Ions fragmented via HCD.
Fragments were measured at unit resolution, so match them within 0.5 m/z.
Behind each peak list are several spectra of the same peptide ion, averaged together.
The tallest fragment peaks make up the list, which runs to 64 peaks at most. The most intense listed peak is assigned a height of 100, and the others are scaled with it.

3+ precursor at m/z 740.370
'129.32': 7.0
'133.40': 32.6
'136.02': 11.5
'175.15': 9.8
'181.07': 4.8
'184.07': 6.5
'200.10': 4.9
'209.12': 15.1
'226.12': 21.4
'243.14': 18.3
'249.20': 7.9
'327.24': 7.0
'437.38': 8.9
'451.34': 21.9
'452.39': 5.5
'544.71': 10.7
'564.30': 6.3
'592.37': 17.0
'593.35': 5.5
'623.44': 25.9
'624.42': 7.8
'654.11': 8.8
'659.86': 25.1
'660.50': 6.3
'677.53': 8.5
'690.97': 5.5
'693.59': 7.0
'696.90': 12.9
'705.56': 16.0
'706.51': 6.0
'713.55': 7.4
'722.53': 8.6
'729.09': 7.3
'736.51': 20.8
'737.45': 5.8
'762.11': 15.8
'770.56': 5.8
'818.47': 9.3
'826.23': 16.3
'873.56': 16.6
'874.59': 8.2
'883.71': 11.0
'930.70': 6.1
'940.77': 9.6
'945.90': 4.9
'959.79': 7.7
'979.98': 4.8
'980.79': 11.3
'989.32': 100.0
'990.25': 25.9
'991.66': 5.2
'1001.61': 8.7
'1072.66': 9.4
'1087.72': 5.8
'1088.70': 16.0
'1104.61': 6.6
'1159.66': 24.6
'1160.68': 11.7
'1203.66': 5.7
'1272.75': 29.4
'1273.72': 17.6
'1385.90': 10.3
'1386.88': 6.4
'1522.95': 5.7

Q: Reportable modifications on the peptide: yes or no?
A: Negative.

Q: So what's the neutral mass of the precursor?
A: From (m/z − 1.00728) × 3 we get 2218.088 Da.

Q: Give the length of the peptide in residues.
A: It has 20 residues.

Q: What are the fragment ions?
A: 989.32 = y18++ | 1272.75 = y11 | 623.44 = y5 | 659.86 = y18+++ | 1159.66 = y10 | 451.34 = y3 | 226.12 = b2-NH3 or y3++ | 736.51 = y6 | 243.14 = b2 | 1273.72 = y11 isotope | 873.56 = y7 | 826.23 = y15++ | 762.11 = y13++ | 1160.68 = y10 isotope | 136.02 = Y immonium | 883.71 = y16++ | 1385.90 = y12 | 175.15 = y1 | 940.77 = y17++ | 1072.66 = y9 | 818.47 = b16-H2O++ | 437.38 = y7++ or b4-NH3 | 1001.61 = y8 | 874.59 = y7 isotope | 624.42 = y5 isotope | 693.59 = y12++ | 1386.88 = y12 isotope | 737.45 = y6 isotope | 1522.95 = y13 | 452.39 = y3 isotope | 979.98 = y18-H2O++

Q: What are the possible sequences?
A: NQPNDGAHILSAQHLGDLYR
Certainty: confident, 99%

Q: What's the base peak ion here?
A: Ion: y18++. m/z: 989.32. Corresponds to the last 18 residues (PNDGAHILSAQHLGDLYR), charge 2+.

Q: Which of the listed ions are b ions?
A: b2.

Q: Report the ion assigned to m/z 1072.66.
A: Ion: y9. m/z: 1072.66. Corresponds to the last 9 residues (AQHLGDLYR), charge 1+.

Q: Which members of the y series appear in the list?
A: y1, y3, y5, y6, y7, y8, y9, y10, y11, y12, y13, y15, y16, y17 and y18.